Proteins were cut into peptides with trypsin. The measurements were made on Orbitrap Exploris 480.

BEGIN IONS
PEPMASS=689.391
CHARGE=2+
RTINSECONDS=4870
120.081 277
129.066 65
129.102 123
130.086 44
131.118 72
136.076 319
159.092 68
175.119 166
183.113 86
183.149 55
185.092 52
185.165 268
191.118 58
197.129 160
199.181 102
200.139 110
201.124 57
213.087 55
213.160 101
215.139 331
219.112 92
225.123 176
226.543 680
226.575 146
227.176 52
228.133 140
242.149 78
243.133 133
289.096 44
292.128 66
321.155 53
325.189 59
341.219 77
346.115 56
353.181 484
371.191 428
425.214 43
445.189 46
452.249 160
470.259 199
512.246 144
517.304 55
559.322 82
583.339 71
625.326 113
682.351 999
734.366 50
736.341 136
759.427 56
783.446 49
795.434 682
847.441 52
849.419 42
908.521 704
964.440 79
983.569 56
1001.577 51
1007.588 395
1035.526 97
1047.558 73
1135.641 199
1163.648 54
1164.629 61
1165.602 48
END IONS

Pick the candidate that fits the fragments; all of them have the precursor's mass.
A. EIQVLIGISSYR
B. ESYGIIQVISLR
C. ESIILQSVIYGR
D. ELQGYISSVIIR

A, peptide EIQVLIGISSYR. Matches among the b and y ions: 13 for A, 1 for B, 2 for C and 5 for D.

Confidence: 0.99
Labelled peaks: [(682.351, "y6"), (908.521, "y8"), (795.434, "y7"), (353.181, "b3-H2O"), (371.191, "b3"), (1007.588, "y9"), (215.139, "a2"), (136.076, "immonium Y"), (185.165, "internal-VL-CO"), (470.259, "b4"), (1135.641, "y10"), (225.123, "b2-H2O"), (175.119, "y1"), (452.249, "b4-H2O"), (512.246, "y4"), (228.133, "internal-QV"), (243.133, "b2"), (625.326, "y5"), (200.139, "internal-QV-CO"), (199.181, "internal-LI-CO"), (213.160, "internal-VL"), (183.113, "internal-IS-H2O"), (559.322, "y10-H2O^2+"), (242.149, "internal-IQ"), (341.219, "internal-IQV"), (583.339, "b5"), (201.124, "internal-IS"), (321.155, "y2-NH3"), (227.176, "internal-LI"), (425.214, "y3")]